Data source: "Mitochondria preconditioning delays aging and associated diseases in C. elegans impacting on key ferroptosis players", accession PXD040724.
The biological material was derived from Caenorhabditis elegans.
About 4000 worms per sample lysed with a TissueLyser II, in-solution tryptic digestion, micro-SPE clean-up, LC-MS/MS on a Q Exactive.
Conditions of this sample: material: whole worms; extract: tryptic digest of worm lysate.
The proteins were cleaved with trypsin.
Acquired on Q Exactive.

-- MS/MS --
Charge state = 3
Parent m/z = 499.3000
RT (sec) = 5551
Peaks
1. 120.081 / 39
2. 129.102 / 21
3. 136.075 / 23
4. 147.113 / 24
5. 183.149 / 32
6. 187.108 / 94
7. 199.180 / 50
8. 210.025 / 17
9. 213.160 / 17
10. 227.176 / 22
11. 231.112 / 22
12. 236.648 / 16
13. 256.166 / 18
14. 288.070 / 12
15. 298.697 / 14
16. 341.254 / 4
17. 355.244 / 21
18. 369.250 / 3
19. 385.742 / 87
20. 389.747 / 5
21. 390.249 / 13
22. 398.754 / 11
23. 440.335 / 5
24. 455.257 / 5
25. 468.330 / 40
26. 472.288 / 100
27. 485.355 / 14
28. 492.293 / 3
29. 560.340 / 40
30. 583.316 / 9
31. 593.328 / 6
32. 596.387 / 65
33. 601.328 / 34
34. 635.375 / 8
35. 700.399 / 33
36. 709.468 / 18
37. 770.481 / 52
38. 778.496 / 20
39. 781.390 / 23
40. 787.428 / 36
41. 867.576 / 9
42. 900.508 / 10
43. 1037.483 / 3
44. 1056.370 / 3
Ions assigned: 120.081: b2-NH3 2+; 187.108: int. SV; 213.160: int. VL; 236.648: y4 2+; 298.697: b5 2+; 355.244: b3; 389.747: b7-H2O 2+; 398.754: b7 2+; 440.335: a4; 455.257: y4-NH3; 468.330: b4; 472.288: y4; 583.316: y5-H2O; 596.387: b5; 601.328: y5; 700.399: y6; 709.468: b6; 778.496: b7-H2O; 787.428: y7; 900.508: y8
Call: RVVLQLSVEPLSR
Reliability: probable
Could also be: none found
PTMs: none
Formula: C66H118N20O19
Calculated mass: 1494.8882 Da
Precursor mass error: -6.7 ppm
Share of listed intensity explained: 54%
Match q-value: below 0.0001
Measured neutral mass: 1494.878 Da
Residues whose order the peaks leave open: R1-V3, P10-R13